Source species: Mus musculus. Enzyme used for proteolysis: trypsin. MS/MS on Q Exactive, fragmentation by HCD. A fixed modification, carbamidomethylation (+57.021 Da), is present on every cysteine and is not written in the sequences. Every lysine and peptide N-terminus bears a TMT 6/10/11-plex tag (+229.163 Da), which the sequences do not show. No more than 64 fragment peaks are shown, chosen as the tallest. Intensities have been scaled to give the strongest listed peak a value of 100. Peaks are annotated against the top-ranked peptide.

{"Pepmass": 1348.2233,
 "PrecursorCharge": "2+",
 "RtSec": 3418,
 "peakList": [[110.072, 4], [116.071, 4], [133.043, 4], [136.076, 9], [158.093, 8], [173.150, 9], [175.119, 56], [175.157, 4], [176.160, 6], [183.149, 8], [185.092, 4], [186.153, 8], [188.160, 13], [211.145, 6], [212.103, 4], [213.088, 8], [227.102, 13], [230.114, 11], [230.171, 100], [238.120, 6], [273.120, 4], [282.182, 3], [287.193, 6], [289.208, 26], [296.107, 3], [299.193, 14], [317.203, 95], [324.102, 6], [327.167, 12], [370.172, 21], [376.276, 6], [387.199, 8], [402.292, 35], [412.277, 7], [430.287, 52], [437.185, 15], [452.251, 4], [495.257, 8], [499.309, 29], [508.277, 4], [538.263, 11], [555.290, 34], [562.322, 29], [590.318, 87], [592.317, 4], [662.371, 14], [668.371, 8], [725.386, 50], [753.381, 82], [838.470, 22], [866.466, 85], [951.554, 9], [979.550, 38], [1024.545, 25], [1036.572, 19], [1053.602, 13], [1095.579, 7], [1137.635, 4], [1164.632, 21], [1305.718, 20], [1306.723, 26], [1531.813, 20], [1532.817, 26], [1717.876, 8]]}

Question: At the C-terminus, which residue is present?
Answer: R (arginine).

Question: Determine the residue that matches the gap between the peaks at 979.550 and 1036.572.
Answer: The separation is 57.022, consistent with glycine (G) at residue mass 57.021.

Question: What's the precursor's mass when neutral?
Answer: Computed: 2694.432 Da. Method: (m/z − 1.00728) × 2.

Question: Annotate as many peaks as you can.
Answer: 230.171 = whole tag; 317.203 = b1; 590.318 = b3; 866.466 = b5; 753.381 = b4; 175.119 = y1; 430.287 = b2; 725.386 = a4; 979.550 = b6; 402.292 = a2; 555.290 = y5; 562.322 = a3; 289.208 = a1; 1306.723 = y13 isotope; 1532.817 = y15 isotope; 1024.545 = y10; 838.470 = a5; 1164.632 = b8; 370.172 = y3-NH3; 1305.718 = y13; 1531.813 = y15; 1036.572 = b7; 437.185 = internal ICY; 227.102 = internal PE; 327.167 = internal APGT; 538.263 = y5-NH3; 136.076 = immonium Y; 951.554 = a6; 183.149 = internal PL-CO; 158.093 = y1-NH3; 387.199 = y3; 213.088 = internal PD; 668.371 = y6; 1095.579 = y11; 412.277 = b2-H2O; 211.145 = internal PL; 324.102 = internal CY; 273.120 = y2-NH3; 185.092 = internal PD-CO; 508.277 = internal PEPLA; 133.043 = immonium C(cam); 282.182 = internal PLA; 296.107 = internal CY-CO

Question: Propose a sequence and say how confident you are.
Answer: SICYLLGQPEPLAPGTTLPAPDR (prob. 99%)

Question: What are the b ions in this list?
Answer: b1, b2, b3, b4, b5, b6, b7 and b8.